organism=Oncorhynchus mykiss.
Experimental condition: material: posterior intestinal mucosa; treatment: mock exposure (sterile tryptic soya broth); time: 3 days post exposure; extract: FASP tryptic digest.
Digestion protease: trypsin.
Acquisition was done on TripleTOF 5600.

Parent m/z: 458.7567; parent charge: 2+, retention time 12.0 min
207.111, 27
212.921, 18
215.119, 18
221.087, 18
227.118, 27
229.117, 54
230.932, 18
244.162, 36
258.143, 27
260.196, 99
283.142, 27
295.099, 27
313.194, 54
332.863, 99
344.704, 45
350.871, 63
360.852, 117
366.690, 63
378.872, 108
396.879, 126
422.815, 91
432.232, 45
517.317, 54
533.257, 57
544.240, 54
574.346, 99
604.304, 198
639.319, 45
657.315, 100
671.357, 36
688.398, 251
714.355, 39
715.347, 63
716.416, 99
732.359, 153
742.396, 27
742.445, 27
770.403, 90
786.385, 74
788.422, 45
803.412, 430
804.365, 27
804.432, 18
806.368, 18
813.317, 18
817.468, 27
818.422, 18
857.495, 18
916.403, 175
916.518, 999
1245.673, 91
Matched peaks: b2+ (229.117), y2+ (260.196), y6++ (344.704), y5+ (574.346), b6-H2O+ (639.319), b6+ (657.315), y6-NH3+ (671.357), y6+ (688.398), b7+ (770.403), y7-NH3+ (786.385), y7+ (803.412)
Best match: LDNGKELK
Match probability: 0.95
Theoretical neutral mass: 915.5025 Da; Backbone bonds with an ion: 5 of 7; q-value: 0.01; Measured neutral mass: 915.499 Da; Stretches of unproven order: G4-E6